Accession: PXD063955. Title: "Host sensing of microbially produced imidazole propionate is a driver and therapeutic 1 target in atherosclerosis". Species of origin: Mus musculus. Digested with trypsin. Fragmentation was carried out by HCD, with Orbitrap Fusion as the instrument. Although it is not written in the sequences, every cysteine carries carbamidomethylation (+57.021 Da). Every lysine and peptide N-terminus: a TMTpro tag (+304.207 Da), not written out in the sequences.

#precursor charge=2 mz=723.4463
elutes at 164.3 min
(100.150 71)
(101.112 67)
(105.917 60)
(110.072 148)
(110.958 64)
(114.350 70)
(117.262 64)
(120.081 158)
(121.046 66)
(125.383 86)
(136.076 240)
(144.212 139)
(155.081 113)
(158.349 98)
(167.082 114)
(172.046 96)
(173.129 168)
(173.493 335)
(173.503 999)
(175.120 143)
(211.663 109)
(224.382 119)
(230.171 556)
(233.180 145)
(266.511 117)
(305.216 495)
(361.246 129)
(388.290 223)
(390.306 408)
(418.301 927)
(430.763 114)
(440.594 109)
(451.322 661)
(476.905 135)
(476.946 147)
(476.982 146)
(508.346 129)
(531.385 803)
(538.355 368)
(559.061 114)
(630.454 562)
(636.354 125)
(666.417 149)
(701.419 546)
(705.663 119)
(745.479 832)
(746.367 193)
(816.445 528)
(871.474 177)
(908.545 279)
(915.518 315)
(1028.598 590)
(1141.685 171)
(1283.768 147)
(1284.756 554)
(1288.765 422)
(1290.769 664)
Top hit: ILVDYSK (very strong)
PTMs: only the fixed ones
Calculated monoisotopic mass: 1444.8787 Da
Precursor error: -0.4 ppm
Backbone bonds with an ion: 6 of 6
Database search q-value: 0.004
Precursor neutral mass: 1444.878 Da
Termini: one end was not made by the enzyme
Order not shown by the fragments: none
Matched peaks:
136.076 imm(Y)
305.216 whole tag
390.306 a1
418.301 b1
451.322 y1
531.385 b2
538.355 y2
630.454 b3
701.419 y3
745.479 b4
816.445 y4
908.545 b5
915.518 y5
1028.598 y6